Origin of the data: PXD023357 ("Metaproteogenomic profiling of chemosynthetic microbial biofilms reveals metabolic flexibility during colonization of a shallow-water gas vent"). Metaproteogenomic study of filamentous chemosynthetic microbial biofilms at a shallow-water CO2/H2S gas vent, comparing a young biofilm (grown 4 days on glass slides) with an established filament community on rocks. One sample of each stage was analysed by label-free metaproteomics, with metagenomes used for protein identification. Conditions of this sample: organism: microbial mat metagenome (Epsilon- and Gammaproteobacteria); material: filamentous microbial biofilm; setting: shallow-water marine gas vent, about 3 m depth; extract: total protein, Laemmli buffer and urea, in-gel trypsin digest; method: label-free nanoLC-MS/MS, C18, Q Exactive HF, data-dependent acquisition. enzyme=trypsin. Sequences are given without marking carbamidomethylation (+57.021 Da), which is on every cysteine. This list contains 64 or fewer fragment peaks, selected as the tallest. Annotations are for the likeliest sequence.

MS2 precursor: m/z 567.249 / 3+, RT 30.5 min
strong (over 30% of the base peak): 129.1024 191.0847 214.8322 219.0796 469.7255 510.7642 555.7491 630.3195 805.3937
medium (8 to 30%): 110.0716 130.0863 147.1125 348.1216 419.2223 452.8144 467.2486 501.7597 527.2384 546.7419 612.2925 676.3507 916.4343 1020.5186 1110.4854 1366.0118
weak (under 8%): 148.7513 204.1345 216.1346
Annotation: 147.11 (y(1)); 204.13 (y(2)); 419.22 (y(5)); 630.32 (y(7)); 469.73 (y(11) 2+); 527.24 (y(12) 2+); 1110.49 (y(13)); 555.75 (y(13) 2+); 612.29 (y(14) 2+); 219.08 (b(2)); 348.12 (b(3)); 129.10 (y(1)-H2O); 130.09 (y(1)-NH3); 546.74 (y(13)-H2O 2+); 191.08 (a(2)); 110.07 (immonium H)
Proposed peptide: M[+15.9949]AEEIGN[+0.9840]GGGHPNASGGK 98%
Chemical formula: C67H106N22O28S
Intensity explained: 60%
Backbone bonds with an ion: 10 of 17
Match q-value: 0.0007
Precursor neutral mass: 1698.725 Da